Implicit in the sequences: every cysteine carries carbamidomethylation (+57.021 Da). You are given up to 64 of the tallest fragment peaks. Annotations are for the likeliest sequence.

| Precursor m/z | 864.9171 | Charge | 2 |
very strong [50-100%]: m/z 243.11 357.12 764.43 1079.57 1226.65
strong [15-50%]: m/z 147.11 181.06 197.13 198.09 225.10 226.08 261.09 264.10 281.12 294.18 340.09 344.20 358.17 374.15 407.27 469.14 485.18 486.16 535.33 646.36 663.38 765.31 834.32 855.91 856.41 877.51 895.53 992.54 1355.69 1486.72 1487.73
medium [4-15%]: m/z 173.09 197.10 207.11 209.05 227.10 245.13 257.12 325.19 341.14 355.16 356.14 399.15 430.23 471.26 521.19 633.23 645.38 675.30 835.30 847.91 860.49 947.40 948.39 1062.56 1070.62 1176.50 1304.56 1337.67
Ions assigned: y1 +K (147.11) | y2 +F (294.18) | y3 +L (407.27) | y4 +Q (535.33) | y5 +Q (663.38) | y6 +T (764.43) | y7 +L (877.51) | y8 +D (992.54) | y9 +S (1079.57) | y10 +F (1226.65) | y11 +E (1355.69) | y12 +M (1486.72) | b2 +QN (243.11) | b3 +M (374.15) | y5-17 (646.36) | y7-17 (860.49) | y9-17 (1062.56) | y11-18 (1337.67) | b2-18 (225.10) | b2-17 (226.08) | b3-18 (356.14) | b3-17 (357.12) | b4-18 (485.18) | b4-17 (486.16) | b5-17 (633.23) | b7-18 (834.32) | b8-18 (947.40) | b10-18 (1176.50) | b11-18 (1304.56) | parent-18^2 (855.91) | parent-17^2 (856.41) | QQ internal (257.12) | ME internal (261.09) | TQQ internal (358.17) | LTQQ internal (471.26) | y12+i (1487.73)
Candidates:
1) QNMEFSDLTQQLFK (confidence 99%)
Mods: none
Intensity explained: 74%
Organism: Bdellovibrio bacteriovorus
Observed mass: 1727.820 Da
Order not shown by the fragments: Q1-N2

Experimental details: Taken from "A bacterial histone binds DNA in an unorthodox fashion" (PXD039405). The sample: organism: Bdellovibrio bacteriovorus; material: cells; extract: whole cell extract; method: Q Exactive, HCD, 120 min gradient. The protein sample was treated with trypsin for digestion. The data were collected using HCD fragmentation.